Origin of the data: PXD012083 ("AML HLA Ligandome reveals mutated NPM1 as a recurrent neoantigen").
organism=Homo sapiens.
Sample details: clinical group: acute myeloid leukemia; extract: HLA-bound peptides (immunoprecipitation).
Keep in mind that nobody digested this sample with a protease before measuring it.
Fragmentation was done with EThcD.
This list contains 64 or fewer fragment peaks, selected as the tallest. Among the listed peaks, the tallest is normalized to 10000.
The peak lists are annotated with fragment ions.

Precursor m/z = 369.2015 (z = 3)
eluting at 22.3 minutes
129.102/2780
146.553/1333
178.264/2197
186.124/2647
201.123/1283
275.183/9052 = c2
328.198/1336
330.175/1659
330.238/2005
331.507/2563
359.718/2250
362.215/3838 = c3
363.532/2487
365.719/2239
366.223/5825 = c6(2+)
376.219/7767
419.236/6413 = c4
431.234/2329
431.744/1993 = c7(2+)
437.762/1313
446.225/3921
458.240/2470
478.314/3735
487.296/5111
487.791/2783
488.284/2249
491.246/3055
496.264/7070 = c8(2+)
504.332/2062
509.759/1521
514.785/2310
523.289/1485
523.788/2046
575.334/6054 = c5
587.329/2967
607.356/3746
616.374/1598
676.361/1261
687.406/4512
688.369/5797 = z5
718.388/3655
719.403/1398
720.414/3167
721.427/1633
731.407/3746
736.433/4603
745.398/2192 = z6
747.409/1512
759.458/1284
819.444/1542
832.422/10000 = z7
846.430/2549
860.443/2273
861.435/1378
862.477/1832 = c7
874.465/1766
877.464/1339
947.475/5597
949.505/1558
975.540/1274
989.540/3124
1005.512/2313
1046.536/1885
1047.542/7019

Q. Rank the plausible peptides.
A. TRSGRRMEL (0.99)

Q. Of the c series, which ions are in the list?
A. c2, c3, c4, c5, c6, c7 and c8.

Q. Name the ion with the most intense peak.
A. m/z 832.422 = z7; the last 7 residues (SGRRMEL), charge 1+.

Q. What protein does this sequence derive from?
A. Lysosomal acid glucosylceramidase (GBA1, P04062), residues 82 to 90.

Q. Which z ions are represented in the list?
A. z5, z6 and z7.